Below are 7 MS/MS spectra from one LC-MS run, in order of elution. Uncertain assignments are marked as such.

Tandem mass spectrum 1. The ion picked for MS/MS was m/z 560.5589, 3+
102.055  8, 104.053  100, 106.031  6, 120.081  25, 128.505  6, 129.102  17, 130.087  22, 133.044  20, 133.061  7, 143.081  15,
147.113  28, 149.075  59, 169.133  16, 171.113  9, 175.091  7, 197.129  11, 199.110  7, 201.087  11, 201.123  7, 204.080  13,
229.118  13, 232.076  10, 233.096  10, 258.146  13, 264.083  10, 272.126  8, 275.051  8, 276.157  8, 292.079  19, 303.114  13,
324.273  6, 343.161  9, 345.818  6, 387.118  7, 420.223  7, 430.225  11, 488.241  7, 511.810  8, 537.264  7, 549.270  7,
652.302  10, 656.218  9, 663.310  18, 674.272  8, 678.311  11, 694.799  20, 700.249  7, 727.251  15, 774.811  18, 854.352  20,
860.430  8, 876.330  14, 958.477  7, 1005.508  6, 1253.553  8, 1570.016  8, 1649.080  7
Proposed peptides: {"MC[Carbamidomethyl]AAEAAVSDDNFEK with a sodium ion in place of a proton (+21.982 Da); the site is not settled": "90%"}
Taxon: Salmo salar
Explained peaks:
102.055  8 <imm(E)>, 104.053  100 <imm(M)>, 106.031  6 <n/a>, 120.081  25 <imm(F)>, 128.505  6 <n/a>, 129.102  17 <y1-H2O>, 130.087  22 <y1-NH3>, 133.044  20 <imm(C(cam))>, 133.061  7 <n/a>, 143.081  15 <internal-AA>,
147.113  28 <y1>, 149.075  59 <n/a>, 169.133  16 <n/a>, 171.113  9 <internal-AV>, 175.091  7 <n/a>, 197.129  11 <n/a>, 199.110  7 <n/a>, 201.087  11 <n/a>, 201.123  7 <n/a>, 204.080  13 <internal-C[Carbamidomethyl]A-CO>,
229.118  13 <n/a>, 232.076  10 <internal-C[Carbamidomethyl]A>, 233.096  10 <n/a>, 258.146  13 <y2-H2O>, 264.083  10 <a2>, 272.126  8 <n/a>, 275.051  8 <n/a>, 276.157  8 <y2>, 292.079  19 <b2>, 303.114  13 <internal-C[Carbamidomethyl]AA>,
324.273  6 <n/a>, 343.161  9 <n/a>, 345.818  6 <n/a>, 387.118  7 <n/a>, 420.223  7 <n/a>, 430.225  11 <n/a>, 488.241  7 <n/a>, 511.810  8 <n/a>, 537.264  7 <y4>, 549.270  7 <n/a>,
652.302  10 <y5>, 656.218  9 <b6>, 663.310  18 <n/a>, 674.272  8 <n/a>, 678.311  11 <n/a>, 694.799  20 <y13^2>, 700.249  7 <n/a>, 727.251  15 <b7>, 774.811  18 <y14^2>, 854.352  20 <y7>,
860.430  8 <n/a>, 876.330  14 <n/a>, 958.477  7 <n/a>, 1005.508  6 <n/a>, 1253.553  8 <n/a>, 1570.016  8 <n/a>, 1649.080  7 <n/a>

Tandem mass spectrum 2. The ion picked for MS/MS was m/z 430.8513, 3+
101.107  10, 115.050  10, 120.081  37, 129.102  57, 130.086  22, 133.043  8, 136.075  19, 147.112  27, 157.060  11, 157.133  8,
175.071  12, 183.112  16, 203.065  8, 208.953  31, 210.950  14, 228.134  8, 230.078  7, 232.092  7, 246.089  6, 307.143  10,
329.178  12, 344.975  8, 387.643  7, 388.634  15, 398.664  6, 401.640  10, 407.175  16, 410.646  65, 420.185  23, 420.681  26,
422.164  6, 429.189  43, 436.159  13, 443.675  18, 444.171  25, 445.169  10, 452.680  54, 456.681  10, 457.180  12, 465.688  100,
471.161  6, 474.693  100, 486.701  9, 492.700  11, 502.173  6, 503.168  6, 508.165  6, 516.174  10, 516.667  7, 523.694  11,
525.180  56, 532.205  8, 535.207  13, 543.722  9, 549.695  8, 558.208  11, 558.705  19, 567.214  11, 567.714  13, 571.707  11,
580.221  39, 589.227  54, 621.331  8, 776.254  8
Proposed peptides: {"INDPLTYEC[Carbamidomethyl]K and a potassium ion in place of a proton (+37.956 Da), position not fixed by the fragments": "90%"}
Explained peaks:
101.107  10 <imm(K)>, 115.050  10 <n/a>, 120.081  37 <n/a>, 129.102  57 <y1-H2O>, 130.086  22 <y1-NH3>, 133.043  8 <imm(C(cam))>, 136.075  19 <imm(Y)>, 147.112  27 <y1>, 157.060  11 <n/a>, 157.133  8 <n/a>,
175.071  12 <n/a>, 183.112  16 <n/a>, 203.065  8 <n/a>, 208.953  31 <n/a>, 210.950  14 <n/a>, 228.134  8 <b2>, 230.078  7 <n/a>, 232.092  7 <n/a>, 246.089  6 <n/a>, 307.143  10 <y2>,
329.178  12 <n/a>, 344.975  8 <n/a>, 387.643  7 <n/a>, 388.634  15 <n/a>, 398.664  6 <n/a>, 401.640  10 <n/a>, 407.175  16 <n/a>, 410.646  65 <n/a>, 420.185  23 <n/a>, 420.681  26 <n/a>,
422.164  6 <n/a>, 429.189  43 <n/a>, 436.159  13 <n/a>, 443.675  18 <n/a>, 444.171  25 <n/a>, 445.169  10 <n/a>, 452.680  54 <n/a>, 456.681  10 <n/a>, 457.180  12 <n/a>, 465.688  100 <y7-H2O^2>,
471.161  6 <n/a>, 474.693  100 <y7^2>, 486.701  9 <n/a>, 492.700  11 <n/a>, 502.173  6 <n/a>, 503.168  6 <n/a>, 508.165  6 <n/a>, 516.174  10 <n/a>, 516.667  7 <n/a>, 523.694  11 <y8-NH3^2>,
525.180  56 <n/a>, 532.205  8 <y8^2>, 535.207  13 <n/a>, 543.722  9 <n/a>, 549.695  8 <n/a>, 558.208  11 <n/a>, 558.705  19 <n/a>, 567.214  11 <n/a>, 567.714  13 <n/a>, 571.707  11 <n/a>,
580.221  39 <y9-H2O^2>, 589.227  54 <y9^2>, 621.331  8 <n/a>, 776.254  8 <n/a>

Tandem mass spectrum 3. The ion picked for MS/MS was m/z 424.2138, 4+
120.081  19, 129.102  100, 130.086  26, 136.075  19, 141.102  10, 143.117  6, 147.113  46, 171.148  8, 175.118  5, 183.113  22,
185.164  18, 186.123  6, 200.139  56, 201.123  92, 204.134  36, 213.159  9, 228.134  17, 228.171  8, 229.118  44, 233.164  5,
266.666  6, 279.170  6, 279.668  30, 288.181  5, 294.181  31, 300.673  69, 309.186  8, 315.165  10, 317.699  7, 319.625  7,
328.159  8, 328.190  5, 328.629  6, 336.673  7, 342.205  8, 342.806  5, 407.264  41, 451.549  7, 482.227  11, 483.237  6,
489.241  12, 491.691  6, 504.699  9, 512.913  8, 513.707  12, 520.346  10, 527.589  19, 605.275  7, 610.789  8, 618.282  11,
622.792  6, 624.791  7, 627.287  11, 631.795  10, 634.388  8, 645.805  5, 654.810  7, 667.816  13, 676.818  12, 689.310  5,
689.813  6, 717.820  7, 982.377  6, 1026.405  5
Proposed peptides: {"IDLVVKPGTDEGVEGK with a calcium ion in place of two protons (+37.947 Da); the site is not settled": "90%"}
Explained peaks:
120.081  19 <n/a>, 129.102  100 <y1-H2O>, 130.086  26 <y1-NH3>, 136.075  19 <n/a>, 141.102  10 <n/a>, 143.117  6 <n/a>, 147.113  46 <y1>, 171.148  8 <n/a>, 175.118  5 <n/a>, 183.113  22 <n/a>,
185.164  18 <n/a>, 186.123  6 <y2-H2O>, 200.139  56 <n/a>, 201.123  92 <a2>, 204.134  36 <y2>, 213.159  9 <n/a>, 228.134  17 <n/a>, 228.171  8 <n/a>, 229.118  44 <b2>, 233.164  5 <n/a>,
266.666  6 <n/a>, 279.170  6 <n/a>, 279.668  30 <n/a>, 288.181  5 <n/a>, 294.181  31 <n/a>, 300.673  69 <n/a>, 309.186  8 <n/a>, 315.165  10 <y3-H2O>, 317.699  7 <n/a>, 319.625  7 <y6-H2O^2>,
328.159  8 <n/a>, 328.190  5 <n/a>, 328.629  6 <y6^2>, 336.673  7 <n/a>, 342.205  8 <b3>, 342.806  5 <n/a>, 407.264  41 <n/a>, 451.549  7 <y13^3>, 482.227  11 <n/a>, 483.237  6 <n/a>,
489.241  12 <y14^3>, 491.691  6 <n/a>, 504.699  9 <y10-H2O^2>, 512.913  8 <n/a>, 513.707  12 <y10^2>, 520.346  10 <n/a>, 527.589  19 <y15^3>, 605.275  7 <n/a>, 610.789  8 <n/a>, 618.282  11 <y12-H2O^2>,
622.792  6 <b12-H2O^2>, 624.791  7 <n/a>, 627.287  11 <y12^2>, 631.795  10 <b12^2>, 634.388  8 <n/a>, 645.805  5 <n/a>, 654.810  7 <n/a>, 667.816  13 <y13-H2O^2>, 676.818  12 <y13^2>, 689.310  5 <n/a>,
689.813  6 <n/a>, 717.820  7 <n/a>, 982.377  6 <n/a>, 1026.405  5 <y10>

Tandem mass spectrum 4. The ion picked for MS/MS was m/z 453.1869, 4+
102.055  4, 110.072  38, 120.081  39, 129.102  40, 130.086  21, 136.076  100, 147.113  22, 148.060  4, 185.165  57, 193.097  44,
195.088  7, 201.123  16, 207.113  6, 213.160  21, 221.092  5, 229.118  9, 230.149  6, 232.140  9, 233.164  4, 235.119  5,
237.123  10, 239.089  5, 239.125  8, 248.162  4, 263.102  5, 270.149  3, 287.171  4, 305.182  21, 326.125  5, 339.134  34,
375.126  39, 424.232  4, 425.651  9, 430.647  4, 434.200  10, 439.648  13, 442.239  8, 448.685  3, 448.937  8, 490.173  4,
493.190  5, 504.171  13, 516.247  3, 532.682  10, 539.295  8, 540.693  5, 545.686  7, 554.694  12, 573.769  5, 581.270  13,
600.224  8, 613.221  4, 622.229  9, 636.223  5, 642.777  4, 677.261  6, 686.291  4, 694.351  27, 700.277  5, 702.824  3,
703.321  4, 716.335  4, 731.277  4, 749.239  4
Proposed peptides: {"GYFDLDEETYPHGTK, carrying a calcium ion in place of two protons (+37.947 Da) at an undetermined site": "90%"}
Taxon: Salmo salar
Explained peaks:
102.055  4 <imm(E)>, 110.072  38 <imm(H)>, 120.081  39 <imm(F)>, 129.102  40 <y1-H2O>, 130.086  21 <y1-NH3>, 136.076  100 <imm(Y)>, 147.113  22 <y1>, 148.060  4 <n/a>, 185.165  57 <n/a>, 193.097  44 <a2>,
195.088  7 <internal-HG>, 201.123  16 <internal-DL-CO>, 207.113  6 <n/a>, 213.160  21 <n/a>, 221.092  5 <b2>, 229.118  9 <internal-DL>, 230.149  6 <y2-H2O>, 232.140  9 <n/a>, 233.164  4 <n/a>, 235.119  5 <internal-PH>,
237.123  10 <n/a>, 239.089  5 <n/a>, 239.125  8 <n/a>, 248.162  4 <y2>, 263.102  5 <internal-FD>, 270.149  3 <y5^2>, 287.171  4 <y3-H2O>, 305.182  21 <y3>, 326.125  5 <n/a>, 339.134  34 <n/a>,
375.126  39 <n/a>, 424.232  4 <y4-H2O>, 425.651  9 <n/a>, 430.647  4 <n/a>, 434.200  10 <n/a>, 439.648  13 <n/a>, 442.239  8 <y4>, 448.685  3 <prec-H2O^4>, 448.937  8 <prec-NH3^4>, 490.173  4 <n/a>,
493.190  5 <n/a>, 504.171  13 <n/a>, 516.247  3 <n/a>, 532.682  10 <n/a>, 539.295  8 <y5>, 540.693  5 <n/a>, 545.686  7 <n/a>, 554.694  12 <n/a>, 573.769  5 <n/a>, 581.270  13 <n/a>,
600.224  8 <n/a>, 613.221  4 <n/a>, 622.229  9 <n/a>, 636.223  5 <n/a>, 642.777  4 <n/a>, 677.261  6 <n/a>, 686.291  4 <n/a>, 694.351  27 <n/a>, 700.277  5 <n/a>, 702.824  3 <n/a>,
703.321  4 <n/a>, 716.335  4 <n/a>, 731.277  4 <n/a>, 749.239  4 <b6>

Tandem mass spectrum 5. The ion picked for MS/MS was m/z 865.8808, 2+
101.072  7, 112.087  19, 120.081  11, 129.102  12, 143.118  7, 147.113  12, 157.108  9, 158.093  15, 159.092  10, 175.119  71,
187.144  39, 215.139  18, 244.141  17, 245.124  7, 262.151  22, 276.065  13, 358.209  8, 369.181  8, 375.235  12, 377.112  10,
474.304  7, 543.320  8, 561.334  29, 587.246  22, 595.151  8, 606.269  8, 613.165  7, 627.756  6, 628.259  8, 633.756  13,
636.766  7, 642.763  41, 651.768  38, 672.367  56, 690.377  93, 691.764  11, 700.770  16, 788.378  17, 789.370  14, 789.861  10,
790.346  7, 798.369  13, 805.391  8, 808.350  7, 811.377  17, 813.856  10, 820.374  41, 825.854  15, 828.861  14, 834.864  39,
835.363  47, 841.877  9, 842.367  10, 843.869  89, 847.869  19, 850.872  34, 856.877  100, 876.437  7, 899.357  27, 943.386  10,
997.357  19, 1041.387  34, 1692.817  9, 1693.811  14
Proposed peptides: no confident match

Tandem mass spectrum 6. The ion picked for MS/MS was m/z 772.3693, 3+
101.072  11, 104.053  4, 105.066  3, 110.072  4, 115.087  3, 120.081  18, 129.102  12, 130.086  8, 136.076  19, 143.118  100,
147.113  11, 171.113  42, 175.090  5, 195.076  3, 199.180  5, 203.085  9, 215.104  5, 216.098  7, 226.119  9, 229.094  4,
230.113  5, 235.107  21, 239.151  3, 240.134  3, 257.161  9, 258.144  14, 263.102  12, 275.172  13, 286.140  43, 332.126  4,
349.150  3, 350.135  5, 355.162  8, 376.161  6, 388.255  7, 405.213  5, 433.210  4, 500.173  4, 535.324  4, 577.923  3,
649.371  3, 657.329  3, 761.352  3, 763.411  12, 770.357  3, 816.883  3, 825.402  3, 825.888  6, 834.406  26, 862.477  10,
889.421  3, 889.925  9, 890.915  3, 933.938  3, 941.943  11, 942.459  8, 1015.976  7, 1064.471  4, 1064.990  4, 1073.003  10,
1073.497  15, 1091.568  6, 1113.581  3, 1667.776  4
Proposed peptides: {"AVDFSQPQEAETQVNNFIQK + a sodium ion in place of a proton (+21.982 Da) (site open)": "90%"}
Taxon: Salmo salar
Explained peaks:
101.072  11 <imm(Q)>, 104.053  4 <n/a>, 105.066  3 <n/a>, 110.072  4 <n/a>, 115.087  3 <n/a>, 120.081  18 <imm(F)>, 129.102  12 <y1-H2O>, 130.086  8 <y1-NH3>, 136.076  19 <n/a>, 143.118  100 <a2>,
147.113  11 <y1>, 171.113  42 <b2>, 175.090  5 <n/a>, 195.076  3 <n/a>, 199.180  5 <n/a>, 203.085  9 <n/a>, 215.104  5 <internal-VD>, 216.098  7 <internal-SQ>, 226.119  9 <internal-QP>, 229.094  4 <internal-NN>,
230.113  5 <internal-TQ>, 235.107  21 <internal-FS>, 239.151  3 <n/a>, 240.134  3 <n/a>, 257.161  9 <y2-H2O>, 258.144  14 <a3>, 263.102  12 <internal-DF>, 275.172  13 <y2>, 286.140  43 <b3>, 332.126  4 <internal-DFS-H2O>,
349.150  3 <n/a>, 350.135  5 <internal-DFS>, 355.162  8 <internal-PQE>, 376.161  6 <internal-NNF>, 388.255  7 <y3>, 405.213  5 <a4>, 433.210  4 <b4>, 500.173  4 <n/a>, 535.324  4 <y4>, 577.923  3 <n/a>,
649.371  3 <y5>, 657.329  3 <y11^2>, 761.352  3 <n/a>, 763.411  12 <y6>, 770.357  3 <n/a>, 816.883  3 <n/a>, 825.402  3 <y14-H2O^2>, 825.888  6 <y14-NH3^2>, 834.406  26 <y14^2>, 862.477  10 <y7>,
889.421  3 <y15-H2O^2>, 889.925  9 <y15-NH3^2>, 890.915  3 <n/a>, 933.938  3 <n/a>, 941.943  11 <y16^2>, 942.459  8 <n/a>, 1015.976  7 <n/a>, 1064.471  4 <y18-NH3^2>, 1064.990  4 <n/a>, 1073.003  10 <y18^2>,
1073.497  15 <b10>, 1091.568  6 <y9>, 1113.581  3 <n/a>, 1667.776  4 <y14>

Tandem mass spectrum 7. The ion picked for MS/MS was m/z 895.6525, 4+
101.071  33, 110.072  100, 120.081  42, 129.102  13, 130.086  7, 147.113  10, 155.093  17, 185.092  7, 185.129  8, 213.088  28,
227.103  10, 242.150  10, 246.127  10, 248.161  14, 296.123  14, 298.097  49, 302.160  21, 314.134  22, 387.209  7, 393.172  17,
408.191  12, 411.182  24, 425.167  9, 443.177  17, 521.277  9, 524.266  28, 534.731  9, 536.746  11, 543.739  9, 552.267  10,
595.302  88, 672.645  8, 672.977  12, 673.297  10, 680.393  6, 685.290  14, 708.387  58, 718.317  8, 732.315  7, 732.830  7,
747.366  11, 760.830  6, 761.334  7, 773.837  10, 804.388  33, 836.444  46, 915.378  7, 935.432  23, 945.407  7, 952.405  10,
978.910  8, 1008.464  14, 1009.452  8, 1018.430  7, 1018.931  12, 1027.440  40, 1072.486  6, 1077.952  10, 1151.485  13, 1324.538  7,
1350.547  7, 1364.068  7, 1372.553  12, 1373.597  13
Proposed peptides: {"HC[Carbamidomethyl]ILAIQPDTEFTPPELDASSFHMGPELC[Carbamidomethyl]TK, carrying a calcium ion in place of two protons (+37.947 Da) at an undetermined site": "90%"}
Explained peaks:
101.071  33 <imm(Q)>, 110.072  100 <imm(H)>, 120.081  42 <imm(F)>, 129.102  13 <y1-H2O>, 130.086  7 <y1-NH3>, 147.113  10 <y1>, 155.093  17 <n/a>, 185.092  7 <n/a>, 185.129  8 <internal-LA>, 213.088  28 <n/a>,
227.103  10 <internal-PE>, 242.150  10 <internal-IQ>, 246.127  10 <n/a>, 248.161  14 <y2>, 296.123  14 <n/a>, 298.097  49 <b2>, 302.160  21 <n/a>, 314.134  22 <n/a>, 387.209  7 <internal-C[Carbamidomethyl]IL>, 393.172  17 <b3-H2O>,
408.191  12 <y3>, 411.182  24 <b3>, 425.167  9 <n/a>, 443.177  17 <n/a>, 521.277  9 <y4>, 524.266  28 <b4>, 534.731  9 <b9-H2O^2>, 536.746  11 <y9^2>, 543.739  9 <b9^2>, 552.267  10 <internal-PPELD>,
595.302  88 <b5>, 672.645  8 <y18^3>, 672.977  12 <y18^3 M+1>, 673.297  10 <n/a>, 680.393  6 <a6>, 685.290  14 <n/a>, 708.387  58 <b6>, 718.317  8 <n/a>, 732.315  7 <b12^2>, 732.830  7 <y13^2>,
747.366  11 <y6>, 760.830  6 <n/a>, 761.334  7 <n/a>, 773.837  10 <b13-H2O^2>, 804.388  33 <y7>, 836.444  46 <b7>, 915.378  7 <y24^3>, 935.432  23 <y8>, 945.407  7 <n/a>, 952.405  10 <n/a>,
978.910  8 <n/a>, 1008.464  14 <y18^2>, 1009.452  8 <n/a>, 1018.430  7 <n/a>, 1018.931  12 <n/a>, 1027.440  40 <n/a>, 1072.486  6 <y9>, 1077.952  10 <n/a>, 1151.485  13 <n/a>, 1324.538  7 <n/a>,
1350.547  7 <n/a>, 1364.068  7 <y24-NH3^2>, 1372.553  12 <n/a>, 1373.597  13 <n/a>

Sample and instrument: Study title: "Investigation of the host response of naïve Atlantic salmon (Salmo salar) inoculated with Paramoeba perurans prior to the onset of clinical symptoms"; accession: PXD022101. In terms of species, the sample is from Salmo salar. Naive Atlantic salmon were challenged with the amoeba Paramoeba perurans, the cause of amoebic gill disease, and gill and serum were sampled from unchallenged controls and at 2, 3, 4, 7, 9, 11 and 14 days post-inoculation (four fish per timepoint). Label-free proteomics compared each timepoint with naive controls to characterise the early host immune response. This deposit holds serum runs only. Experimental condition: material: blood serum. For digestion, trypsin was used. Mass spectrometer Q Exactive, fragmentation HCD.